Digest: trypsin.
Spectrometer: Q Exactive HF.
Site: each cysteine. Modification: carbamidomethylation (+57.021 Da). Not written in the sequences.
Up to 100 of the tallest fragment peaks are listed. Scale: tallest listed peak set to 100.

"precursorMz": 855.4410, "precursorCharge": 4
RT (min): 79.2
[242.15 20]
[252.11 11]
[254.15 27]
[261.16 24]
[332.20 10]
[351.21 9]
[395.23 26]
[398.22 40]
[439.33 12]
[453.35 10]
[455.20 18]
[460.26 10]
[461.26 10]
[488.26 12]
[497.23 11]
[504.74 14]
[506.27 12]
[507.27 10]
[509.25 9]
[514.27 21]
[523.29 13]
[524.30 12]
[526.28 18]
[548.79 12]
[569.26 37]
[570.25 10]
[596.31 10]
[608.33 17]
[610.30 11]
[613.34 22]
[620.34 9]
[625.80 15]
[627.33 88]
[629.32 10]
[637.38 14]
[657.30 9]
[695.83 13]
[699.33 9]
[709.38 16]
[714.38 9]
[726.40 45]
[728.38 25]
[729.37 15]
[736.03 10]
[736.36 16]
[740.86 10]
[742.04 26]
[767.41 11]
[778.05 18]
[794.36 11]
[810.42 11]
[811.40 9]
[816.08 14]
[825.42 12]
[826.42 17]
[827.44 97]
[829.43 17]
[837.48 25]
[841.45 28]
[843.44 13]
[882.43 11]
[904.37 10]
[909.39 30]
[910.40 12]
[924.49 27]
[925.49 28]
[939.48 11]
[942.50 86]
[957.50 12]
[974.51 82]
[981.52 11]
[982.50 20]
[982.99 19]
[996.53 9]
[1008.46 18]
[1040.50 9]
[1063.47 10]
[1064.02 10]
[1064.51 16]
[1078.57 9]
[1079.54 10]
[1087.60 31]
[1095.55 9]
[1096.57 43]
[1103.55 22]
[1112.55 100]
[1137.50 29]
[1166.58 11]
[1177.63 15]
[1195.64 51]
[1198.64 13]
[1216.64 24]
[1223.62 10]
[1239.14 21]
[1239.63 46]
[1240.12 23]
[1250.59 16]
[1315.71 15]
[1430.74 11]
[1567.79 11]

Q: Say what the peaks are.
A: internal-HN 252.11, internal-PGV 254.15, y2 261.16, internal-PGVP 351.21, y3 398.22, b5-NH3 497.23, y4-NH3 509.25, b5 514.27, y4 526.28, b11^2 548.79, b6-NH3 596.31, y5-NH3 610.30, b6 613.34, y5 627.33, internal-PYSHTA 657.30, y6 726.40, b14^2 728.38, y19^3 742.04, b22^3 778.05, y7-NH3 810.42, y22^3 826.42, y7 827.44, b8 841.45, b9-H2O 924.49, b9-H2O iso1 925.49, b9 942.50, y8 974.51, y17^2 982.50, y18^2 1064.02, y18^2 iso1 1064.51, b11-NH3 1079.54, y9 1087.60, b11 1096.57, y19-H2O^2 1103.55, y19^2 1112.55, b22^2 1166.58, b12-H2O 1177.63, b12 1195.64, y10-H2O 1198.64, y10 1216.64, y11 1315.71, y12 1430.74, y13 1567.79

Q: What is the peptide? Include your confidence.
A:
- VDGNKVDLTPGVPYSHTAHDVELFTVTQHNK (confidence 0.99)

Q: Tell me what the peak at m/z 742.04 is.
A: m/z 742.04 is assigned as y19^3, that is, the last 19 residues (PYSHTAHDVELFTVTQHNK), charge 3+.

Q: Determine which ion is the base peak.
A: At m/z 1112.55: y19^2, corresponding to the last 19 residues (PYSHTAHDVELFTVTQHNK), charge 2+.

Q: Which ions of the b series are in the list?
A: b5, b6, b8, b9, b11, b12, b14 and b22.